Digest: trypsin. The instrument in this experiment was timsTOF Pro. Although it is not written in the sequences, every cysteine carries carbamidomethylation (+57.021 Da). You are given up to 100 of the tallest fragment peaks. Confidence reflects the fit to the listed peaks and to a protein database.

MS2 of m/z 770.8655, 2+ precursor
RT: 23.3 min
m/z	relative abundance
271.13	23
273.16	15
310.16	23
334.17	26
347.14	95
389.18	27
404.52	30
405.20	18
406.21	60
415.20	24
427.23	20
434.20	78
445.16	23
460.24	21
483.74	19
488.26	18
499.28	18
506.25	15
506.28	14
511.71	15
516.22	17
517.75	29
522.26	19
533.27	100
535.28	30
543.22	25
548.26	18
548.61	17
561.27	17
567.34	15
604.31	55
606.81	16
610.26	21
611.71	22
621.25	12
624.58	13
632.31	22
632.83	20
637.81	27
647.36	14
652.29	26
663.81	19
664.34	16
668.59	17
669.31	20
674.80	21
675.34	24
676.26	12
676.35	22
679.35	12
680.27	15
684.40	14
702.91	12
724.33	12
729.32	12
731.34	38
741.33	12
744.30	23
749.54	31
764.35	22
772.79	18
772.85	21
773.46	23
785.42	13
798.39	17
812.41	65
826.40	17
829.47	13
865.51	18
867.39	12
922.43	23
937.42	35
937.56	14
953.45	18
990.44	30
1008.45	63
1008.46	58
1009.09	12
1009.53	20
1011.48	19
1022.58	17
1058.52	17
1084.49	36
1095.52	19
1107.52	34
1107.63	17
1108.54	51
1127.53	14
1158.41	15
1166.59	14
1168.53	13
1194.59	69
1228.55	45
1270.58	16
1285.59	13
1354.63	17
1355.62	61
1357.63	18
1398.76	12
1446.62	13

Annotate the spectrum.
347.14 (y3) | 406.21 (a4) | 434.20 (b4) | 483.74 (b10++) | 533.27 (b5) | 543.22 (int(PGEVC)) | 548.26 (b11++) | 604.31 (b6) | 669.31 (b13-NH3++) | 675.34 (b7) | 729.32 (y7) | 812.41 (b8) | 937.42 (y9) | 990.44 (y10-H2O) | 1008.46 (y10) | 1095.52 (b11) | 1107.52 (y11) | 1166.59 (a12) | 1194.59 (b12) | 1270.58 (y12) | 1354.63 (b13)

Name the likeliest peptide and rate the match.
AAQYVAAHPGEVCPA
How sure: 99%
Lower-ranked matches: none

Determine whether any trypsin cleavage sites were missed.
It has none.

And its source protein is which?
Alkyl hydroperoxide reductase C (CCNA_03012, A0A0H3CDP2), residues 154 to 168.